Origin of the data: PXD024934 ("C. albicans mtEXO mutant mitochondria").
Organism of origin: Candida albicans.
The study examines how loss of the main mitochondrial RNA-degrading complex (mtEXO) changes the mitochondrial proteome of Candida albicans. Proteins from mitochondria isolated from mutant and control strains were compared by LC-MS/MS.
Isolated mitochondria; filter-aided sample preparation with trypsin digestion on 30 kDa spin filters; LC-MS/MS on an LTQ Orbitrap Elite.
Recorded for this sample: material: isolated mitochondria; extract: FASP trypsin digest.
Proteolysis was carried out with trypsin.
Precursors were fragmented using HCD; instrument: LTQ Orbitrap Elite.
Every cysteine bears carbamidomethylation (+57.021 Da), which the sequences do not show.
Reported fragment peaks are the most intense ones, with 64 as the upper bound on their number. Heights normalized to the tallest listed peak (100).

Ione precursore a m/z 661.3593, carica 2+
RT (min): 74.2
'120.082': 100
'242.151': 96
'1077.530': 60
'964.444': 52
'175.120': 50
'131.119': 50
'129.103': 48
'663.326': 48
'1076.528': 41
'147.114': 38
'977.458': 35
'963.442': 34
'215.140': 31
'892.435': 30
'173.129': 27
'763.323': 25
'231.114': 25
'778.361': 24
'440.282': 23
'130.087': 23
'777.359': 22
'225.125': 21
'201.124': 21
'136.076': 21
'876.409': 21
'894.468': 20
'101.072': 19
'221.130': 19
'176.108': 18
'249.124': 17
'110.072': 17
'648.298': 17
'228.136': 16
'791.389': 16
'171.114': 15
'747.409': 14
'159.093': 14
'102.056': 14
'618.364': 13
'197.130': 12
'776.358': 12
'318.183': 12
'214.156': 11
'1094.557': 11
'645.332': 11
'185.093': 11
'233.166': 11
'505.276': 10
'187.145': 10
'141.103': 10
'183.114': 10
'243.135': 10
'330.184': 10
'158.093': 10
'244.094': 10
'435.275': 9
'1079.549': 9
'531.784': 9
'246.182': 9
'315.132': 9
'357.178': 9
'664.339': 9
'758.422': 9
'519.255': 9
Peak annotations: no ion series assigned
ID: not identified
Precursor neutral mass: 1320.704 Da